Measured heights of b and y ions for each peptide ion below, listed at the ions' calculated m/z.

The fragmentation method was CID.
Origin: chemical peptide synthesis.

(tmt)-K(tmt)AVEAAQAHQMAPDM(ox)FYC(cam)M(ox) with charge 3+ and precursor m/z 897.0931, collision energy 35
<pre>
326.084 : 0.06 (y2)
443.792 : 0.02 (b4++)
479.310 : 0.01 (b5++)
489.147 : 0.04 (y3)
514.829 : 0.02 (b6++)
578.858 : 0.02 (b7++)
587.428 : 0.02 (b1)
614.377 : 0.05 (b8++)
636.216 : 0.04 (y4)
658.465 : 0.01 (b2)
682.906 : 0.07 (b9++)
746.935 : 0.18 (b10++)
757.534 : 0.02 (b3)
767.285 : 0.02 (y12++)
783.251 : 0.04 (y5)
812.456 : 0.21 (b11++)
831.314 : 0.03 (y13++)
847.974 : 1.00 (b12++)
866.833 : 0.21 (y14++)
954.014 : 0.16 (b14++)
995.331 : 0.19 (y7)
1027.532 : 0.14 (b15++)
1028.651 : 0.09 (b6)
1066.368 : 0.05 (y8)
1101.066 : 0.24 (b16++)
1156.709 : 0.02 (b7)
1182.598 : 0.40 (b17++)
1227.746 : 0.02 (b8)
1262.613 : 0.04 (b18++)
</pre>

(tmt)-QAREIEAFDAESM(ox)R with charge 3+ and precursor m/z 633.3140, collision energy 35
<pre>
478.772 : 0.10 (b6++)
587.825 : 0.20 (b8++)
609.266 : 0.30 (y5)
645.338 : 1.00 (b9++)
745.378 : 0.40 (b11++)
871.361 : 0.20 (y7)
</pre>

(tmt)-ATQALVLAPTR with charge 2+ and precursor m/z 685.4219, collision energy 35
<pre>
276.167 : 0.02 (y2)
301.207 : 0.35 (b1)
373.219 : 0.30 (y3)
402.255 : 0.21 (b2)
420.769 : 0.01 (y8++)
444.257 : 0.38 (y4)
484.798 : 0.01 (y9++)
530.314 : 0.35 (b3)
557.341 : 0.44 (y5)
601.351 : 0.53 (b4)
656.409 : 0.36 (y6)
714.435 : 0.78 (b5)
769.493 : 0.36 (y7)
813.503 : 0.95 (b6)
840.530 : 0.47 (y8)
926.587 : 0.84 (b7)
968.589 : 0.36 (y9)
997.624 : 1.00 (b8)
1069.636 : 0.72 (y10)
1195.725 : 0.11 (b10)
</pre>

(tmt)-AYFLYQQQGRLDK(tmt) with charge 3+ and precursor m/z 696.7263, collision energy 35
<pre>
301.207 : 0.11 (b1)
302.697 : 0.03 (y3++)
376.276 : 0.52 (y1)
464.271 : 0.15 (b2)
473.288 : 0.08 (y6++)
491.303 : 0.14 (y2)
601.346 : 0.05 (y8++)
604.387 : 0.21 (y3)
611.339 : 0.21 (b3)
682.878 : 0.20 (y9++)
724.423 : 0.36 (b4)
739.420 : 0.17 (y10++)
742.896 : 0.11 (b10++)
760.488 : 0.03 (y4)
799.438 : 0.17 (b11++)
812.954 : 0.30 (y11++)
817.509 : 0.03 (y5)
856.952 : 1.00 (b12++)
887.486 : 0.23 (b5)
894.486 : 0.53 (y12++)
945.568 : 0.05 (y6)
1015.545 : 0.12 (b6)
1143.604 : 0.05 (b7)
1201.685 : 0.02 (y8)
1271.662 : 0.02 (b8)
1364.748 : 0.02 (y9)
</pre>

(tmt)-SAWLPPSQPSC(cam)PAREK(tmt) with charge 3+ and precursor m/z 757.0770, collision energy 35
<pre>
317.202 : 0.04 (b1)
376.276 : 0.05 (y1)
388.239 : 0.08 (b2)
505.318 : 0.02 (y2)
574.319 : 0.25 (b3)
587.316 : 0.09 (y8++)
661.419 : 0.01 (y3)
687.403 : 0.39 (b4)
694.861 : 0.05 (y10++)
732.457 : 0.01 (y4)
743.388 : 0.10 (y11++)
784.456 : 0.07 (b5)
791.914 : 1.00 (y12++)
829.509 : 0.04 (y5)
848.456 : 0.15 (y13++)
941.496 : 0.08 (y14++)
947.478 : 0.03 (b15++)
968.540 : 0.01 (b7)
977.014 : 0.06 (y15++)
1096.599 : 0.03 (b8)
1173.625 : 0.07 (y8)
1485.768 : 0.01 (y11)
1582.821 : 0.02 (y12)
</pre>

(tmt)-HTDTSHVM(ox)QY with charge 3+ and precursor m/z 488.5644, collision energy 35
<pre>
182.081 : 0.08 (y1)
234.642 : 0.01 (b2++)
292.156 : 0.15 (b3++)
310.140 : 0.03 (y2)
342.679 : 0.01 (b4++)
367.229 : 0.05 (b1)
386.195 : 0.09 (b5++)
441.195 : 0.04 (y7++)
454.725 : 0.12 (b6++)
457.175 : 0.06 (y3)
504.259 : 0.07 (b7++)
549.232 : 0.01 (y9++)
556.244 : 0.01 (y4)
577.777 : 0.47 (b8++)
583.304 : 0.02 (b3)
641.806 : 1.00 (b9++)
881.382 : 0.01 (y7)
</pre>

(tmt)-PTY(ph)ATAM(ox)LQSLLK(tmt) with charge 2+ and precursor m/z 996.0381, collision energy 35
<pre>
327.223 : 0.01 (b1)
376.276 : 1.00 (y1)
428.271 : 0.08 (b2)
465.813 : 0.01 (y6++)
489.360 : 0.54 (y2)
539.331 : 0.02 (y7++)
574.849 : 0.03 (y8++)
602.444 : 0.29 (y3)
625.373 : 0.03 (y9++)
660.892 : 0.07 (y10++)
671.300 : 0.29 (b3)
689.476 : 0.72 (y4)
742.337 : 0.34 (b4)
782.406 : 0.05 (y11++)
817.534 : 0.34 (y5)
832.930 : 0.06 (y12++)
843.385 : 0.25 (b5)
914.422 : 0.48 (b6)
930.619 : 0.77 (y6)
1061.458 : 0.23 (b7)
1077.654 : 0.32 (y7)
1148.691 : 0.24 (y8)
1174.542 : 0.23 (b8)
1249.739 : 0.20 (y9)
1302.600 : 0.48 (b9)
1320.776 : 0.22 (y10)
1389.632 : 0.08 (b10)
1502.716 : 0.07 (b11)
1563.806 : 0.07 (y11)
1615.800 : 0.57 (b12)
1664.853 : 0.04 (y12)
</pre>

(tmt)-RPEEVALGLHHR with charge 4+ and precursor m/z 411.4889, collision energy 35
<pre>
156.593 : 0.02 (y2++)
175.119 : 0.23 (y1)
193.639 : 0.01 (b1++)
225.122 : 0.30 (y3++)
281.664 : 0.04 (y4++)
306.687 : 0.04 (b3++)
310.175 : 0.06 (y5++)
312.178 : 0.45 (y2)
366.717 : 0.04 (y6++)
371.208 : 0.05 (b4++)
386.271 : 0.01 (b1)
387.544 : 0.02 (y10+++)
402.235 : 0.10 (y7++)
420.742 : 0.05 (b5++)
444.593 : 0.17 (b10+++)
449.237 : 0.36 (y3)
451.770 : 0.05 (y8++)
456.261 : 0.38 (b6++)
490.279 : 0.33 (b11+++)
512.803 : 0.14 (b7++)
516.291 : 0.03 (y9++)
541.314 : 1.00 (b8++)
562.321 : 0.04 (y4)
597.856 : 0.53 (b9++)
619.342 : 0.07 (y5)
629.339 : 0.01 (y11++)
666.385 : 0.29 (b10++)
1081.620 : 0.04 (b8)
</pre>

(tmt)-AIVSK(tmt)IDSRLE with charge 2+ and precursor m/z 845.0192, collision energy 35
<pre>
301.207 : 0.05 (b1)
414.291 : 0.06 (b2)
504.278 : 0.81 (y4)
513.360 : 0.05 (b3)
588.843 : 0.01 (y8++)
593.384 : 0.10 (b7++)
600.392 : 0.03 (b4)
619.305 : 0.03 (y5)
636.900 : 0.02 (b8++)
638.377 : 0.01 (y9++)
694.919 : 0.03 (y10++)
714.951 : 0.30 (b9++)
732.389 : 0.03 (y6)
771.493 : 0.22 (b10++)
957.650 : 0.05 (b5)
1070.734 : 0.05 (b6)
1089.646 : 0.03 (y7)
1176.679 : 0.08 (y8)
1185.761 : 1.00 (b7)
1272.793 : 0.01 (b8)
1275.747 : 0.08 (y9)
1388.831 : 0.05 (y10)
</pre>

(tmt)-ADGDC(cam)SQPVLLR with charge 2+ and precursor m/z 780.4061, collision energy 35
<pre>
288.203 : 0.02 (y2)
301.207 : 0.09 (b1)
401.287 : 0.04 (y3)
416.234 : 0.60 (b2)
473.256 : 0.07 (b3)
500.355 : 0.01 (y4)
588.283 : 0.87 (b4)
597.408 : 0.24 (y5)
725.467 : 0.07 (y6)
748.313 : 0.11 (b5)
812.499 : 0.09 (y7)
835.345 : 0.08 (b6)
963.404 : 0.57 (b7)
972.530 : 1.00 (y8)
1060.457 : 0.02 (b8)
1087.556 : 0.04 (y9)
1144.578 : 0.71 (y10)
1159.525 : 0.17 (b9)
1259.605 : 0.17 (y11)
1272.609 : 0.12 (b10)
1385.693 : 0.15 (b11)
</pre>

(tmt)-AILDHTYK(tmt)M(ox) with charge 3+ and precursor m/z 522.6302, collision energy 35
<pre>
301.207 : 0.06 (b1)
343.691 : 0.03 (y3++)
390.234 : 0.85 (b5++)
394.215 : 0.32 (y4++)
414.291 : 0.06 (b2)
440.758 : 1.00 (b6++)
462.744 : 0.32 (y5++)
527.375 : 0.03 (b3)
642.402 : 0.91 (b4)
686.374 : 0.62 (y3)
700.919 : 0.06 (b8++)
779.461 : 0.29 (b5)
787.422 : 0.32 (y4)
</pre>

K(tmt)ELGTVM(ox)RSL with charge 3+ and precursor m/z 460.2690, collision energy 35
<pre>
219.134 : 0.04 (y2)
244.158 : 0.05 (b2++)
300.700 : 0.11 (b3++)
311.173 : 0.20 (y5++)
329.210 : 0.16 (b4++)
361.697 : 0.26 (y6++)
375.235 : 0.14 (y3)
379.734 : 0.31 (b5++)
390.208 : 0.32 (y7++)
429.268 : 1.00 (b6++)
446.750 : 0.25 (y8++)
487.308 : 0.76 (b2)
502.786 : 0.21 (b7++)
511.271 : 0.04 (y9++)
522.270 : 0.76 (y4)
580.837 : 0.12 (b8++)
600.392 : 0.34 (b3)
621.339 : 0.30 (y5)
624.353 : 0.48 (b9++)
657.413 : 0.09 (b4)
722.387 : 0.05 (y6)
758.461 : 0.08 (b5)
779.408 : 0.06 (y7)
</pre>

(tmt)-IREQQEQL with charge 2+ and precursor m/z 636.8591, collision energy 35
<pre>
260.160 : 0.01 (y2)
343.254 : 0.03 (b1)
378.732 : 0.03 (b4++)
442.761 : 0.06 (b5++)
499.355 : 0.08 (b2)
507.283 : 0.59 (b6++)
517.262 : 0.02 (y4)
571.312 : 1.00 (b7++)
756.457 : 0.04 (b4)
884.515 : 0.05 (b5)
930.464 : 0.04 (y7)
1013.558 : 0.10 (b6)
1141.616 : 0.01 (b7)
</pre>

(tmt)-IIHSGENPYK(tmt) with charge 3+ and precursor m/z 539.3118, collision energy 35
<pre>
297.202 : 0.03 (b3++)
318.700 : 0.23 (y3++)
340.718 : 0.06 (b4++)
343.254 : 0.01 (b1)
369.229 : 0.03 (b5++)
375.721 : 0.04 (y4++)
376.276 : 0.20 (y1)
433.750 : 0.29 (b6++)
456.338 : 0.04 (b2)
468.753 : 0.03 (y6++)
490.772 : 1.00 (b7++)
512.269 : 0.11 (y7++)
580.799 : 0.01 (y8++)
593.397 : 0.16 (b3)
620.830 : 0.02 (b9++)
636.392 : 0.66 (y3)
637.341 : 0.40 (y9++)
680.429 : 0.02 (b4)
737.451 : 0.01 (b5)
750.435 : 0.10 (y4)
866.493 : 0.05 (b6)
879.477 : 0.01 (y5)
936.499 : 0.01 (y6)
980.536 : 0.05 (b7)
</pre>